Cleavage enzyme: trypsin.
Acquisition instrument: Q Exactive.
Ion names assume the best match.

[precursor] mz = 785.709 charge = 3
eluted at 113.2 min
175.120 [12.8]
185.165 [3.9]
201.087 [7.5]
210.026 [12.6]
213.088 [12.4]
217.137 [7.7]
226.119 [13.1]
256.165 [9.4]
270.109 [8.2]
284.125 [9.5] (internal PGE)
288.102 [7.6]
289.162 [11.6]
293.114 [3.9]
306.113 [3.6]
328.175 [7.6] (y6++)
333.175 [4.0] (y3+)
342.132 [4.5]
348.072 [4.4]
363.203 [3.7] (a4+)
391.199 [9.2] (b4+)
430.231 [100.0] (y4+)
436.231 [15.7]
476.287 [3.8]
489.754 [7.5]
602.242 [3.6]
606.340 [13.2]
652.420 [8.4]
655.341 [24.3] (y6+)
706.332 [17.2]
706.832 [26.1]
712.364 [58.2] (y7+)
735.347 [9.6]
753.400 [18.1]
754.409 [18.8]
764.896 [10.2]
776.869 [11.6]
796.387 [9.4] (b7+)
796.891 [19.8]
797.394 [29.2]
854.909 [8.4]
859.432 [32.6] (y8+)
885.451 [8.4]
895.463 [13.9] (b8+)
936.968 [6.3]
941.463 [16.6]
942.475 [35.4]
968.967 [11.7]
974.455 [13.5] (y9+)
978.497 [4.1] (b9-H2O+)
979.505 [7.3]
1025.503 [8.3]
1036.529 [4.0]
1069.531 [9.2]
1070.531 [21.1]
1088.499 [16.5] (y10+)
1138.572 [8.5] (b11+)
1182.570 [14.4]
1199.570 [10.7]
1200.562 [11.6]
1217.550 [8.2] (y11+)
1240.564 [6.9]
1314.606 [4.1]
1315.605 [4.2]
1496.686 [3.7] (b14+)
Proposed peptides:
* IGYGLYEVTAAENDFGPQPGEK | 0.99
Mods: none
Elemental formula: C106H155N25O36
Calculated mass: 2354.1067 Da
Matched intensity: 38%
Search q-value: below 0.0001
Precursor neutral mass: 2354.105 Da
Stretches of unproven order: I1-G4, L5-E7, T9-A11, P17-Q18, G20-K22
Probably co-isolated: TGPDEQGMFGIFGGR, charge 2, m/z 784.86; its peaks: 175.120 is y1+, 289.162 is y3+, 436.231 is y4+, 606.340 is y6+, 753.400 is y7+, 941.463 is y9+, 1069.531 is y10+